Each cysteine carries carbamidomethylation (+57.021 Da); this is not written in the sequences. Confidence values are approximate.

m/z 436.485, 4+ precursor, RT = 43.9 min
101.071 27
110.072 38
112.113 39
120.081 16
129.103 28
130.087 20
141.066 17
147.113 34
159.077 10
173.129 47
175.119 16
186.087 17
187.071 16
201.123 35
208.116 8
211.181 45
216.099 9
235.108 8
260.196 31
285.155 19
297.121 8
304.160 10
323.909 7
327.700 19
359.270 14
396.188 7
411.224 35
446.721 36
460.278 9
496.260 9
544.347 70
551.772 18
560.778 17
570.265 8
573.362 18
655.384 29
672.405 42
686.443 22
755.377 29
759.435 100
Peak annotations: 175.119 is y1 +R; 304.160 is y2 +E; 570.265 is y4 +HE; 755.377 is y6 +GK; 446.721 is y7^2 +H; 496.260 is y8^2 +V; 560.778 is y9^2 +E; 411.224 is b4; 551.772 is y9-H2O^2; 211.181 is a2; 110.072 is immonium H
Best match: [+26.0157]-VLGDVIEVHGKHEER
P(correct): 85%
Could also be: none found
Modifications: an acetaldehyde adduct on the N-terminus | Calculated monoisotopic mass: 1741.9111 Da | Bond coverage: 8 of 14 | Measured neutral mass: 1741.911 Da

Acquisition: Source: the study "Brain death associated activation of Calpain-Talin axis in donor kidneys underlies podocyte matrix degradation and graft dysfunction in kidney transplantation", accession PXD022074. Sampled organism(s): Homo sapiens. Sample conditions: run type: fraction series; material: kidney cortex biopsy, pooled; fraction: gel slice 20. Cleavage enzyme: trypsin. Spectra from Q Exactive HF.